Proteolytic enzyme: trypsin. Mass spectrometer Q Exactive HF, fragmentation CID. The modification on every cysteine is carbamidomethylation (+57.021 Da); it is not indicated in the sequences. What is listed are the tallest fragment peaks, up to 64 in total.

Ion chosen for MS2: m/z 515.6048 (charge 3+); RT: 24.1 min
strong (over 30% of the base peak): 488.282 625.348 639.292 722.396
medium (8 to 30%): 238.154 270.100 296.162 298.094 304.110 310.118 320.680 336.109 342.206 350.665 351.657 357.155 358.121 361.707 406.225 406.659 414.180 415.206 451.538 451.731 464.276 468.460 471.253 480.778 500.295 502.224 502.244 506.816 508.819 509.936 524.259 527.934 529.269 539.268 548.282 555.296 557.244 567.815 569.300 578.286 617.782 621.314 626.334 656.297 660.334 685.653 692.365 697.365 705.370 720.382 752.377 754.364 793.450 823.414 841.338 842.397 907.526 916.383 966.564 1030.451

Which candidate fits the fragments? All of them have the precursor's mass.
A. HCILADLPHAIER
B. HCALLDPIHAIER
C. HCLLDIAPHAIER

HCLLDIAPHAIER (C). Per candidate, the matched b and y ions number 9 for A, 4 for B and 11 for C.

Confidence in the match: almost certain, 99%
What each peak is:
ion	m/z
a2	270.10
b2	298.09
y6^2+	361.71
b8-H2O^2+	451.73
y4-NH3	471.25
y4	488.28
prec-NH3^3+	509.94
b4	524.26
b9^2+	529.27
PHAIE internal	548.28
y10^2+	567.82
y5	625.35
b5	639.29
y6-NH3	705.37
y6	722.40
b6	752.38
b7	823.41